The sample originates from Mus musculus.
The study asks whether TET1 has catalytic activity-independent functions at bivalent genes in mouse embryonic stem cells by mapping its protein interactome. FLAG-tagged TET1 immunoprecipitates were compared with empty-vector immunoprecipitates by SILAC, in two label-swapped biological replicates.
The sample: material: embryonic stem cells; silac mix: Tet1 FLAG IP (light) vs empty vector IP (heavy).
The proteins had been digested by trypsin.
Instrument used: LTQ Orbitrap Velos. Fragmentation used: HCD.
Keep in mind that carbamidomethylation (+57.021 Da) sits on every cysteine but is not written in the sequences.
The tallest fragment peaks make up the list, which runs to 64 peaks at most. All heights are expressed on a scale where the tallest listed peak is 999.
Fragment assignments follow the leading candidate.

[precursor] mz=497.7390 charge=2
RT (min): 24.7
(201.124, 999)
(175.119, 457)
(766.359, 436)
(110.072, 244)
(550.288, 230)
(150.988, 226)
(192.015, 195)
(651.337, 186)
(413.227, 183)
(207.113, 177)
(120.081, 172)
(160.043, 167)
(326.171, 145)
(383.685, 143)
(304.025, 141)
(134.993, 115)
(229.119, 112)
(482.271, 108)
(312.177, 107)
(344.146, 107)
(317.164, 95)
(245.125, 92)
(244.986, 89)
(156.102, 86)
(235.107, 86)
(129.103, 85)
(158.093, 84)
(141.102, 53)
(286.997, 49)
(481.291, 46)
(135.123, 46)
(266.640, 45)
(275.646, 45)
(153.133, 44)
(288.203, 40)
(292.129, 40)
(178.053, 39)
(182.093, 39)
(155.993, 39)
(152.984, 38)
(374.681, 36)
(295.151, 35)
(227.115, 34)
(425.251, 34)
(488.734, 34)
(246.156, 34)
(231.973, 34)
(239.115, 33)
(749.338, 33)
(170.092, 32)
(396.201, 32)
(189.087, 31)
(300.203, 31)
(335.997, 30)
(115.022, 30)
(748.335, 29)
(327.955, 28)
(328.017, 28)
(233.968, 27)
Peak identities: {"a2": 201.124, "y1": 175.119, "y6": 766.359, "imm H": 110.072, "y4": 550.288, "y5": 651.337, "y3": 413.227, "y5++": 326.171, "y6++": 383.685, "b2": 229.119, "y2": 312.177, "b3": 344.146, "y5-H2O++": 317.164, "y1-NH3": 158.093, "y4-H2O++": 266.640, "y4++": 275.646, "y6-H2O++": 374.681, "y2-NH3": 295.151, "prec-H2O++": 488.734, "int(TH)": 239.115, "y6-NH3": 749.338, "y3-NH3": 396.201}
Putative peptide: DIDTHTHR
Confidence: 0.99
Next best: none in contention
Modifications: none | Monoisotopic mass: 993.4628 Da | Error: +0.6 ppm | Source protein: ATP-dependent RNA helicase DDX42 (Ddx42, Q810A7) | Location: 578-585 | Organism: Mus musculus | Observed mass: 993.463 Da | Order not fixed by the main ion series: D1-I2